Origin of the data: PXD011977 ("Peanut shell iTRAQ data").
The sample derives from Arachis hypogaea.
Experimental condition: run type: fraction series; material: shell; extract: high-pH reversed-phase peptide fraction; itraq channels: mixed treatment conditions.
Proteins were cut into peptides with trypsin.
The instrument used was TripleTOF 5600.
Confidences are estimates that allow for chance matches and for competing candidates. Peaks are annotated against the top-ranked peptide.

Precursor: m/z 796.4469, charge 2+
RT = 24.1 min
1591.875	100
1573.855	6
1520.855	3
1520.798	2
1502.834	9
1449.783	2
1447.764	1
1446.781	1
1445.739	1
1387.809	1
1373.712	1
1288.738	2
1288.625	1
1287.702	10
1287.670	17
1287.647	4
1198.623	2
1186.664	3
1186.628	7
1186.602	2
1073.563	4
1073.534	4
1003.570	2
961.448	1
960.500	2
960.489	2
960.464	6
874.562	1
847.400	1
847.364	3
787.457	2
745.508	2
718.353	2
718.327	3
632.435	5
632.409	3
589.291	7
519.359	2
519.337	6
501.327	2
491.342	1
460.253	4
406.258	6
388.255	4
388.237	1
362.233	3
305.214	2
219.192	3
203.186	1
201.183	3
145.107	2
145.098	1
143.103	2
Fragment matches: 460.25 is y4, 589.29 is y5 +E, 718.33 is y6 +E, 847.36 is y7 +E, 960.46 is y8 +L, 1073.53 is y9 +I, 1186.63 is y10 +L, 406.26 is b1 +[iTRAQ8plex]-T, 519.34 is b2 +L, 632.44 is b3 +I, 745.51 is b4 +L, 874.56 is b5 +E, 1288.74 is b8 +EER, 1387.81 is b9 +V, 1502.83 is b10 +D, 501.33 is b2-H2O, 491.34 is a2, 1591.88 is p, 305.21 is whole tag
Peptide candidates:
#1 [iTRAQ8plex]-TLILEEERVDA (very strong, 99%)
Mods: an iTRAQ 8-plex tag on the N-terminus; Molecular formula: C62[13C]7H118N17[15N]O24; Monoisotopic mass: 1590.8772 Da; Mass error: +1.3 ppm; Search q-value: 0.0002; Source protein: Small ribosomal subunit protein uS5 (Ahy_A02g005645, A0A445E7V8); Species: Arachis hypogaea; Neutral mass: 1590.879 Da; Order not shown by the fragments: none